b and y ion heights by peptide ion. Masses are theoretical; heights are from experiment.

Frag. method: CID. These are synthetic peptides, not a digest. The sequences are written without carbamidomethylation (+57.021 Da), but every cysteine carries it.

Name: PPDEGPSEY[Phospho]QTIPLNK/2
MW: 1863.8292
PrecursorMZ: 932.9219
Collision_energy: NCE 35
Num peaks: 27
310.140 2 b3
374.240 2 y3
439.182 6 b4
471.293 100 y4
496.204 2 b5
584.377 4 y5
593.257 6 b6
680.289 2 b7
685.424 5 y6
713.834 2 y12(2+)
778.356 4 y13(2+)
809.331 5 b8
813.483 3 y7
835.869 2 y14(2+)
884.396 30 y15(2+)
1052.361 7 b9
1056.513 5 y8
1180.419 7 b10
1185.555 1 y9
1272.587 1 y10
1281.467 4 b11
1369.640 5 y11
1394.551 60 b12
1426.661 8 y12
1555.704 1 y13
1604.688 4 b14
1718.731 2 b15

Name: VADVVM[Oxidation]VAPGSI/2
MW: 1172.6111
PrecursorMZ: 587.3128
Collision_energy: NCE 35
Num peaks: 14
219.134 2 y2
286.140 4 b3
373.208 84 y4
385.208 5 b4
444.245 56 y5
484.277 14 b5
543.314 15 y6
631.312 10 b6
690.349 18 y7
730.380 60 b7
789.417 5 y8
801.417 100 b8
955.492 2 b10
1042.524 9 b11

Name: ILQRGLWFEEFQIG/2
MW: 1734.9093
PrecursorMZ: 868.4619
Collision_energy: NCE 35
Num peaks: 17
317.182 1 y3
464.250 3 y4
511.335 3 b4
593.293 2 y5
636.840 4 b10(2+)
681.441 17 b6
710.375 8 b11(2+)
722.336 3 y6
755.378 4 y12(2+)
774.404 100 b12(2+)
830.946 95 b13(2+)
1014.588 12 b8
1055.483 6 y8
1143.631 12 b9
1272.674 11 b10
1419.742 9 b11
1547.801 2 b12

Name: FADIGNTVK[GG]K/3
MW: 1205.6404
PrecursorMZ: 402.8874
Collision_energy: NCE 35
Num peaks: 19
147.113 7 y1
219.113 63 b2
244.663 5 y3(2+)
295.187 6 y4(2+)
334.140 18 b3
352.208 8 y5(2+)
380.719 64 y6(2+)
389.251 76 y2
437.261 26 y7(2+)
447.224 16 b4
488.319 39 y3
494.775 100 y8(2+)
504.245 16 b5
530.293 36 y9(2+)
589.367 14 y4
618.288 10 b6
703.410 4 y5
719.336 10 b7
760.431 7 y6

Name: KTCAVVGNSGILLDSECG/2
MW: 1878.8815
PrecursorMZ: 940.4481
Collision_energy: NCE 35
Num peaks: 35
365.113 5 y3
390.181 3 b3
452.145 14 y4
461.218 7 b4
544.282 3 b11(2+)
560.286 41 b5
567.172 29 y5
600.824 3 b12(2+)
657.366 3 b13(2+)
659.354 96 b6
680.256 50 y6
714.879 6 b14(2+)
716.376 12 b7
758.395 6 b15(2+)
793.340 88 y7
822.917 20 b16(2+)
830.419 27 b8
902.932 43 b17(2+)
906.424 10 y8
917.451 25 b9
963.445 15 y9
974.472 7 b10
1050.477 24 y10
1087.556 100 b11
1164.520 14 y11
1200.641 63 b12
1221.542 95 y12
1313.725 84 b13
1320.610 50 y13
1419.678 7 y14
1428.752 38 b14
1490.716 3 y15
1515.784 12 b15
1644.826 24 b16
1650.746 2 y16

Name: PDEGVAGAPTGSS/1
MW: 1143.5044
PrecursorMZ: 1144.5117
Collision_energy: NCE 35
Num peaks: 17
342.130 5 b3
351.151 2 y4
399.151 6 b4
448.204 33 y5
498.219 4 b5
519.241 7 y6
569.257 6 b6
576.262 8 y7
626.278 3 b7
647.299 29 y8
697.315 100 b8
794.368 7 b9
803.389 5 y10
895.416 18 b10
932.432 8 y11
952.437 7 b11
1039.469 34 b12

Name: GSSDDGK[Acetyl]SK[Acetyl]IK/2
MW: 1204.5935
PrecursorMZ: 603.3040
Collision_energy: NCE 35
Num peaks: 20
260.197 15 y2
347.120 8 b4
372.734 1 y6(2+)
430.302 25 y3
462.147 22 b5
487.761 6 y8(2+)
517.334 100 y4
519.168 3 b6
530.251 1 b10(2+)
531.277 77 y9(2+)
574.793 5 y10(2+)
687.440 15 y5
689.274 25 b7
744.461 64 y6
776.306 6 b8
859.488 41 y7
946.411 11 b9
974.515 22 y8
1059.495 45 b10
1061.547 7 y9

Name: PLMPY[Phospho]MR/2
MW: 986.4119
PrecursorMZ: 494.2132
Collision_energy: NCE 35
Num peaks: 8
211.144 41 b2
323.625 4 y4(2+)
342.185 26 b3
389.145 10 y5(2+)
549.189 1 y3
646.242 100 y4
777.282 57 y5
890.366 4 y6

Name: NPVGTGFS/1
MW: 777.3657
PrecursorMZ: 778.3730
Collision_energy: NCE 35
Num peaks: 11
253.118 1 y2
310.140 2 y3
311.171 25 b3
368.193 10 b4
411.187 2 y4
468.209 32 y5
469.241 35 b5
526.262 33 b6
567.277 43 y6
664.330 58 y7
673.330 100 b7

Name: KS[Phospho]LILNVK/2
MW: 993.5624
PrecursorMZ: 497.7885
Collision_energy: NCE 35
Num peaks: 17
147.113 8 y1
246.181 20 y2
261.638 3 b4(2+)
296.101 17 b2
360.224 38 y3
375.202 11 b6(2+)
409.185 3 b3
424.736 52 b7(2+)
433.741 4 y7(2+)
473.308 89 y4
522.269 6 b4
586.392 45 y5
635.353 8 b5
699.476 100 y6
749.396 24 b6
848.464 37 b7
866.475 77 y7

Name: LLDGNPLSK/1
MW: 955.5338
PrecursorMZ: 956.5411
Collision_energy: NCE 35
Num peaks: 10
347.229 2 y3
444.282 100 y4
513.267 7 b5
558.325 6 y5
610.320 10 b6
615.346 93 y6
723.404 14 b7
730.373 32 y7
810.436 20 b8
843.457 5 y8